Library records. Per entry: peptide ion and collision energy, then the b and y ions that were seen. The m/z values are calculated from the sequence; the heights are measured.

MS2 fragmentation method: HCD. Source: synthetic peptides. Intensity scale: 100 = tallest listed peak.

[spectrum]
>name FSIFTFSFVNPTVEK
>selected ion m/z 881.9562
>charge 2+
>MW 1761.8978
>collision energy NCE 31
Ion m/z|norm. int.|label
147.11|9.0|y1
235.11|36.0|b2
276.16|16.0|y2
348.19|16.0|b3
375.22|12.0|y3
467.26|6.0|y8++
476.27|6.0|y4
495.26|5.0|b4
573.32|100.0|y5
596.31|5.0|b5
687.37|52.0|y6
708.36|2.0|y12++
743.38|2.0|b6
786.44|34.0|y7
933.50|51.0|y8
1020.54|62.0|y9
1167.60|42.0|y10
1268.65|41.0|y11
1415.72|23.0|y12

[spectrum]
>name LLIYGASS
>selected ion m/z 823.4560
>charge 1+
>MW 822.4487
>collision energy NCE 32
Ion m/z|norm. int.|label
193.08|8.0|y2
227.18|100.0|b2
264.12|4.0|y3
340.26|42.0|b3
484.20|24.0|y5
597.29|6.0|y6
631.38|6.0|b6

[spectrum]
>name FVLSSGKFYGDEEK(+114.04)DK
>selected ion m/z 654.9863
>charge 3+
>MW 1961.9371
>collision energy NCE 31
Ion m/z|norm. int.|label
147.11|6.0|y1
247.14|57.0|b2
262.14|10.0|y2
360.23|4.0|b3
447.26|2.0|b4
504.28|12.0|y3
633.32|8.0|y4
686.82|7.0|y10++
715.33|11.0|y11++
719.41|1.0|b7
758.85|23.0|y12++
762.36|11.0|y5
802.37|51.0|y13++
851.41|1.0|b14++
858.91|100.0|y14++
866.48|1.0|b8
877.39|4.0|y6
908.44|7.0|y15++
908.92|7.0|b15++
934.41|26.0|y7
1097.47|21.0|y8
1244.54|16.0|y9
1372.64|1.0|y10

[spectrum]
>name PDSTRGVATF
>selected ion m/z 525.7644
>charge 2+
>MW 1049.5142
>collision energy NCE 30
Ion m/z|norm. int.|label
166.09|97.9|y1
213.09|45.8|b2
267.13|87.5|y2
300.12|8.3|b3
307.65|4.2|b6++
338.17|6.2|y3
357.18|31.2|b7++
392.70|72.9|b8++
437.24|2.1|y4
443.22|60.4|b9++
494.26|2.1|y5
557.27|8.3|b5
614.29|6.2|b6
650.36|6.2|y6
713.36|41.7|b7
751.41|10.4|y7
784.39|100.0|b8
838.44|66.7|y8
885.44|39.6|b9
953.47|79.2|y9